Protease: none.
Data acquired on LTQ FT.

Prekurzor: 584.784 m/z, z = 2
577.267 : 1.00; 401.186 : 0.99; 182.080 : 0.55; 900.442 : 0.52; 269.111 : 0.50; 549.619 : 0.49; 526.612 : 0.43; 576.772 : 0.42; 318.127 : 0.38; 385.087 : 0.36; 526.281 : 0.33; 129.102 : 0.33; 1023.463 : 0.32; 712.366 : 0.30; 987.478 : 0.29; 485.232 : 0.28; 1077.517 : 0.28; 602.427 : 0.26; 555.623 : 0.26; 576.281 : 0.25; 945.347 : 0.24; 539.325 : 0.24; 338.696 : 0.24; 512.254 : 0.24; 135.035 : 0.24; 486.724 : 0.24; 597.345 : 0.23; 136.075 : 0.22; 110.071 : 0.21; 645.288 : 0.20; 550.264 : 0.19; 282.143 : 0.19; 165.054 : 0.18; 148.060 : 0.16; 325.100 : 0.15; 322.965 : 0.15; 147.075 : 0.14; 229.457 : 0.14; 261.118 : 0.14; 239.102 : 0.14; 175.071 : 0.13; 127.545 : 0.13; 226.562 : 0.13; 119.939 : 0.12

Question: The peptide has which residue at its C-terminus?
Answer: Tyrosine, i.e. Y.

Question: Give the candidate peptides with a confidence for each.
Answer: AQRLQDTSSY
Est. probability: 99%

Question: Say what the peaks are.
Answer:
imm Y: 136.075
y1: 182.080
y2: 269.111
y8++: 485.232
b5: 597.345
b6: 712.366
b8: 900.442
b9: 987.478

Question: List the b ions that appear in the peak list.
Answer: b5, b6, b8 and b9.

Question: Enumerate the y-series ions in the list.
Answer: y1, y2 and y8.